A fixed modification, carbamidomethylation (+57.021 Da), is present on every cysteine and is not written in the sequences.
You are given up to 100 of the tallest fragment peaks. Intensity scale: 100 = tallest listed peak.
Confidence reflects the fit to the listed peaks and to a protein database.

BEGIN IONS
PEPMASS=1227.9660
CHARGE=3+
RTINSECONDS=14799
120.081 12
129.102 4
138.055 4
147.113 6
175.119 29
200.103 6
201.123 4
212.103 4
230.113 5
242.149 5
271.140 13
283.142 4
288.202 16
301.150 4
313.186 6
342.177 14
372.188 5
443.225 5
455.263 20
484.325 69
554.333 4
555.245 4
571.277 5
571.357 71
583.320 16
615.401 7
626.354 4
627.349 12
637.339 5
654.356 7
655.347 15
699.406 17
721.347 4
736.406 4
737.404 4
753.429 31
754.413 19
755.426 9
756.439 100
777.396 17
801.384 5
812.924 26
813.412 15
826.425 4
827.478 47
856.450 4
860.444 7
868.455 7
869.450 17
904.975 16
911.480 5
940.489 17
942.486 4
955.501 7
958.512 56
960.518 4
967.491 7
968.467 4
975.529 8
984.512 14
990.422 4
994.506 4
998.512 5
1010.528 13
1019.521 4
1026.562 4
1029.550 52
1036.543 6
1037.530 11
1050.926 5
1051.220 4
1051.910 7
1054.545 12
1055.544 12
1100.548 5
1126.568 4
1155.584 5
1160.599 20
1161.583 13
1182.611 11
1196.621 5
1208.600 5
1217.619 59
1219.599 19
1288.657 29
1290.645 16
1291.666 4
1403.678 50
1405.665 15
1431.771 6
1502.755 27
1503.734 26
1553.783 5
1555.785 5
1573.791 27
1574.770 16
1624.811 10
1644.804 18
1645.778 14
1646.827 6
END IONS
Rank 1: AQAALQAVN[Deamidated]SVQSGNLALAASAAAVDAGMAMAGQSPVLR
Reliability: 98%
Alternatives: none
Precursor mass error: +4.0 ppm
Cleavages seen: 29 of 38
Protein's organism: Homo sapiens
Observed mass: 3680.876 Da
Order taken from the database: A1-Q2, S13-L16, L18-A22, P36-V37
What each peak is: 175.119 y(1)+ | 288.202 y(2)+ | 484.325 y(4)+ | 571.357 y(5)+ | 699.406 y(6)+ | 756.439 y(7)+ | 827.478 y(8)+ | 958.512 y(9)+ | 1029.550 y(10)+ | 1160.599 y(11)+ | 1217.619 y(12)+ | 1288.657 y(13)+ | 1403.678 y(14)+ | 1502.755 y(15)+ | 1573.791 y(16)+ | 1644.804 y(17)+ | 200.103 b(2)+ | 271.140 b(3)+ | 342.177 b(4)+ | 455.263 b(5)+ | 583.320 b(6)+ | 654.356 b(7)+ | 753.429 b(8)+ | 868.455 b(9)+ | 955.501 b(10)+ | 1054.545 b(11)+ | 1182.611 b(12)+ | 1553.783 b(16)+ | 1624.811 b(17)+ | 554.333 y(5)-NH3+ | 940.489 y(9)-H2O+ | 1555.785 y(16)-H2O+ | 637.339 b(7)-NH3+ | 736.406 b(8)-NH3+ | 1036.543 b(11)-H2O+ | 1037.530 b(11)-NH3+ | 1026.562 a(11)+ | 212.103 int. AAS-H2O | 230.113 int. AAS | 242.149 int. LQ | 301.150 int. AASA | 313.186 int. ALQ | 372.188 int. VQSG | 1055.544 b(11)+ iso1

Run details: Organism: Homo sapiens. Conditions of this sample: material: cell line; strain: IOSE7576. The proteins had been digested by trypsin. Fragmentation was carried out by HCD.